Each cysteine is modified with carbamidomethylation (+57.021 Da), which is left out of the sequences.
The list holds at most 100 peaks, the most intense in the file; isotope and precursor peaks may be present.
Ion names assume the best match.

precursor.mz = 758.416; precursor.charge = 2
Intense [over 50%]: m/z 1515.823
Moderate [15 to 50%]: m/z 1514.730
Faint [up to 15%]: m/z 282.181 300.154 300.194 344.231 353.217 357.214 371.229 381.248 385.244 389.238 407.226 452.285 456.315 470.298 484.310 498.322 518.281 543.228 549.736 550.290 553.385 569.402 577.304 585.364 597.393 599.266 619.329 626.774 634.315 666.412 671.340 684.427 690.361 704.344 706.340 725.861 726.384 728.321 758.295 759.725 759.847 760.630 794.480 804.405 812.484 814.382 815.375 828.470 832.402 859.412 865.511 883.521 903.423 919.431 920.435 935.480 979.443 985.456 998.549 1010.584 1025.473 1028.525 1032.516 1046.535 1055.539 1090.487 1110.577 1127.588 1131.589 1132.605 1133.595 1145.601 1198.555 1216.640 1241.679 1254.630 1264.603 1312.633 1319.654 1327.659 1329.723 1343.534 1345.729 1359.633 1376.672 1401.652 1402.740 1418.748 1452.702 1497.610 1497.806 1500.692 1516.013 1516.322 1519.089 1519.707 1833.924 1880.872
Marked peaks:
mz,ion
389.238,y3 +IEK
518.281,y4 +E
704.344,y6 +AD
832.402,y7 +Q
1046.535,y8 +K[hydroxyisobutyryl]
1145.601,y9 +V
1216.640,y10 +A
1329.723,y11 +I
300.194,b3 +VSI
371.229,b4 +A
470.298,b5 +V
684.427,b6 +K[hydroxyisobutyryl]
812.484,b7 +Q
883.521,b8 +A
998.549,b9 +D
1127.588,b10 +E
815.375,y7-NH3
1028.525,y8-H2O
282.181,b3-H2O
353.217,b4-H2O
452.285,b5-H2O
666.412,b6-H2O
794.480,b7-H2O
865.511,b8-H2O
1515.823,precursor
385.244,internal AVK[hydroxyisobutyryl]
Suggested sequence: VSIAVK[hydroxyisobutyryl]QADEIEK - probable, 90%
Modified residues: hydroxyisobutyrylation on K6
Formula: C66H114N16O24
Bond coverage: 9 of 12
Source protein: Actin-related protein 2/3 complex subunit 4 (Arpc4, P59999)
Position in protein: 72-84
Organism: Mus musculus
Observed mass: 1514.817 Da

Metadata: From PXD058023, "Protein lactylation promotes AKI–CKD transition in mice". The sample material stems from Mus musculus. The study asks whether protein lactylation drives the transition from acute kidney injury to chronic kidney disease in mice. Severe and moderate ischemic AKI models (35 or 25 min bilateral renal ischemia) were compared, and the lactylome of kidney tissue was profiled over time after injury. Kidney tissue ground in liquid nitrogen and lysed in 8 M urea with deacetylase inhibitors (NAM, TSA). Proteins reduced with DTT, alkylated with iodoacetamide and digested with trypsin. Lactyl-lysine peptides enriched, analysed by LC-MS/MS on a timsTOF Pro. The sample: material: kidney. Cleavage enzyme: trypsin. The instrument was timsTOF Pro. Charge deconvolution was applied to those fragments whose charge was readable.